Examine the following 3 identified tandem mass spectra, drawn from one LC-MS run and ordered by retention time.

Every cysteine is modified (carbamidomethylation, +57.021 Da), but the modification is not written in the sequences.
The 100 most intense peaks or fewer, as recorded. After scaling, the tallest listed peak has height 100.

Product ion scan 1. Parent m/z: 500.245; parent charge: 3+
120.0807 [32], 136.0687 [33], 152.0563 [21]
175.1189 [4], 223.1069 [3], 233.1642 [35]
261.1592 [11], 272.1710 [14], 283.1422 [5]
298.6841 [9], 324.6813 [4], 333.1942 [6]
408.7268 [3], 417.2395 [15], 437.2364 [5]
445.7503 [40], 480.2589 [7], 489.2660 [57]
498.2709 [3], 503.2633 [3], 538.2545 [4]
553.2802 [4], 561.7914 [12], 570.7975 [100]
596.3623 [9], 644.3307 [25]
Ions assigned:
Imm-F	120.08
y(1)	175.12
a(2)	233.16
b(2)	261.16
y(2)	272.17
y(5)++	298.68
y(6)-H3PO4++	333.19
y(8)-H3PO4++	417.24
y(9)-H3PO4++	445.75
y(10)-H3PO4++	489.27
y(10)++	538.25
y(11)-H3PO4++	570.80
y(5)	596.36
y(12)-H3PO4++	644.33
Shortlist:
1. IFYSGPAS(ph)PARPR [confident, 99%]
Theoretical neutral mass: 1497.7130 Da | Precursor neutral mass: 1497.713 Da | Stretches of unproven order: I1-F2, S4-S8, P9-R11

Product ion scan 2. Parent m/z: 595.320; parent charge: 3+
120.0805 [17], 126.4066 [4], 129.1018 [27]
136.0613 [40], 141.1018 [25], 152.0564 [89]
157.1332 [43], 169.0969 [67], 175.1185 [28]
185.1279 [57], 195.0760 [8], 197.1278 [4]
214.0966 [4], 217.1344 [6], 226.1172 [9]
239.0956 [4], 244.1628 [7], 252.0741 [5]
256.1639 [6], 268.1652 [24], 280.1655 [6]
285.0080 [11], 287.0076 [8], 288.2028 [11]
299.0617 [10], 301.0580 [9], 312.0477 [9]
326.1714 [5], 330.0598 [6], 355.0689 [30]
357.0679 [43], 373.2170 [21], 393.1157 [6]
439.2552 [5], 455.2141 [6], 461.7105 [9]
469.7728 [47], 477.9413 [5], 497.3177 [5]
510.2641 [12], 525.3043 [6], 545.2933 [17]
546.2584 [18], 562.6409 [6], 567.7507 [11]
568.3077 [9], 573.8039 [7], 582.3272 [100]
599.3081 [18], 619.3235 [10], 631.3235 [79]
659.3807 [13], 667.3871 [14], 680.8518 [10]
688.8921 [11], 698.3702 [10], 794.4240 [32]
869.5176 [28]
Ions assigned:
a(2)	157.13
y(1)	175.12
b(2)	185.13
b(3)	256.16
int. PAV	268.17
y(2)	288.20
int. PQS(ph)	393.12
y(8)-H3PO4++	469.77
y(13)+++	510.26
y(10)-H3PO4++	582.33
y(5)	659.38
y(12)-H3PO4++	667.39
y(11)++	680.85
y(7)	869.52
Shortlist:
1. ALAPAVPQS(ph)PLKNELR [confident, 99%]
Theoretical neutral mass: 1782.9393 Da | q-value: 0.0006 | Precursor neutral mass: 1782.938 Da | Stretches of unproven order: A1-L2, P4-A5, V6-S9, P10-L11, K12-E14

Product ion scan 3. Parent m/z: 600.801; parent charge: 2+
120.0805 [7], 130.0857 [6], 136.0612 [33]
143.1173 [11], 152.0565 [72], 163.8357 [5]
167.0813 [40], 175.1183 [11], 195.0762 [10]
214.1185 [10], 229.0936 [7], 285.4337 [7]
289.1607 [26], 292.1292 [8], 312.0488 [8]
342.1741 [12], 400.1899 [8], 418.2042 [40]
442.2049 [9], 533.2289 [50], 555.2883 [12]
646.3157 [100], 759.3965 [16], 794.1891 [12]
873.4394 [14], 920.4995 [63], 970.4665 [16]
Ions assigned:
y(1)	175.12
b(2)	214.12
int. NN	229.09
y(2)	289.16
int. LNN	342.17
y(3)-H2O	400.19
y(3)	418.20
b(4)	442.20
y(4)	533.23
b(5)	555.29
y(5)	646.32
y(6)	759.40
y(7)	873.44
y(8)-NH3	970.47
Shortlist:
1. (carb)-GLNNLLDENR [fairly confident, 90%]
Theoretical neutral mass: 1199.5895 Da | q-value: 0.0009 | Precursor neutral mass: 1199.587 Da | Stretches of unproven order: G1-L2

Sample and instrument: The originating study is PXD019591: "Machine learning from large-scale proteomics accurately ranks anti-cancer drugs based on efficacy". Sample origin: Homo sapiens. Proteomic and phosphoproteomic profiling of a panel of AML, esophageal and hepatocellular carcinoma cell lines, each grown in three independent cultures, to train a machine learning model that ranks anti-cancer drugs by efficacy. Runs are basal profiles without drug treatment. Urea lysis, trypsin digestion, Oasis HLB desalting, TiO2 phosphopeptide enrichment; LC-MS/MS on Dionex UltiMate 3000 with Q Exactive Plus, 60 min gradient, data-dependent HCD acquisition. Sample details: material: cancer cell line. The proteins had been digested by trypsin. The mass spectrometer used for acquisition was Q Exactive Plus.